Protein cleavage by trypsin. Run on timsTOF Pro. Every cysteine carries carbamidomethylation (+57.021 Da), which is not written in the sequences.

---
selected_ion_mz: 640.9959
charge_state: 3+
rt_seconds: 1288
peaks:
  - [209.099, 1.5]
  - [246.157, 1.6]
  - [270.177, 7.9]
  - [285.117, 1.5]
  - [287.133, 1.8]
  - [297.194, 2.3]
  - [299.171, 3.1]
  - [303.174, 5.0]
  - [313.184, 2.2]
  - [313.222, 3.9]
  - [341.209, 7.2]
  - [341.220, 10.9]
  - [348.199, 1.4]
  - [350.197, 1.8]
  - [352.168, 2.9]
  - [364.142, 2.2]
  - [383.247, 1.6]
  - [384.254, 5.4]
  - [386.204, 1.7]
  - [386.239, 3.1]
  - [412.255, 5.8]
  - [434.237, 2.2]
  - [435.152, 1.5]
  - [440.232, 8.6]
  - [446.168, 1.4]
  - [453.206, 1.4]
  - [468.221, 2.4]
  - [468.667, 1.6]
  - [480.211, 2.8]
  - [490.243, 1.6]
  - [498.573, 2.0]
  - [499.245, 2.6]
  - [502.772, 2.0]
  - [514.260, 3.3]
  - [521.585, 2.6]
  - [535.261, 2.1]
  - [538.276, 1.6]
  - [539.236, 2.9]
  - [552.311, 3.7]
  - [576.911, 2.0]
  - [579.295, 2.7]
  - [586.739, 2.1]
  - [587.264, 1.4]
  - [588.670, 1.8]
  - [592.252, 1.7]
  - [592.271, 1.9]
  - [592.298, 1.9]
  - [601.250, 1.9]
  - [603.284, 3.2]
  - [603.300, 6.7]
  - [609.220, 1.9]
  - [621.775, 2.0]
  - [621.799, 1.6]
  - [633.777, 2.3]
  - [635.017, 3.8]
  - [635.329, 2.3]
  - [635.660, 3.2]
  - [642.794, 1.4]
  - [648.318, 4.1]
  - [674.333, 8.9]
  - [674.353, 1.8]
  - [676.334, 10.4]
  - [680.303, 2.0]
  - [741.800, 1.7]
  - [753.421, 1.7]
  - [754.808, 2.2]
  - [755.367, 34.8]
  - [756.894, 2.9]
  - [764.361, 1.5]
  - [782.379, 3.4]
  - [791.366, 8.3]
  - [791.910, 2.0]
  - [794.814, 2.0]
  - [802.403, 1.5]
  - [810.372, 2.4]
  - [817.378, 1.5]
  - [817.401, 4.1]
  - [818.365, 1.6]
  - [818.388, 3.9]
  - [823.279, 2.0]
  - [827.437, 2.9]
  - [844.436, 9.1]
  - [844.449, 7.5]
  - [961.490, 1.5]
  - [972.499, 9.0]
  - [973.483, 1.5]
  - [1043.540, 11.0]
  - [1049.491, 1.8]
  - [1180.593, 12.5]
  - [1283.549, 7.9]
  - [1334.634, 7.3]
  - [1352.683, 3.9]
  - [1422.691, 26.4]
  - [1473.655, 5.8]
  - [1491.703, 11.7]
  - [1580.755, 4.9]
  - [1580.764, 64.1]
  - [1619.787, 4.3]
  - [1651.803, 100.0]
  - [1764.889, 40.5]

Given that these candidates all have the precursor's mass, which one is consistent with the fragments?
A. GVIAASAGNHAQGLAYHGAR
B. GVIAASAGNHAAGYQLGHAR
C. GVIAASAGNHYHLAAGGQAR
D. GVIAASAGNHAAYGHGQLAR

A = GVIAASAGNHAQGLAYHGAR. The b and y ions that match come to 18 for A, 15 for B, 12 for C and 14 for D.

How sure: firm, 99%
Peaks accounted for:
246.157	y2
303.174	y3
440.232	y4
603.300	y5
674.333	y6
844.449	y8
972.499	y9
1043.540	y10
1180.593	y11
676.334	y13^2+
1422.691	y14
755.367	y15^2+
1580.764	y16
1651.803	y17
1764.889	y18
270.177	b3
341.220	b4
412.255	b5
1334.634	y13-NH3
1491.703	y15-H2O
782.379	y16-NH3^2+
817.401	y17-H2O^2+
552.311	b7-H2O
313.222	a4
635.329	prec-NH3^3+
287.133	internal-ASAG
299.171	internal-QGL
635.660	prec-NH3^3+ 13C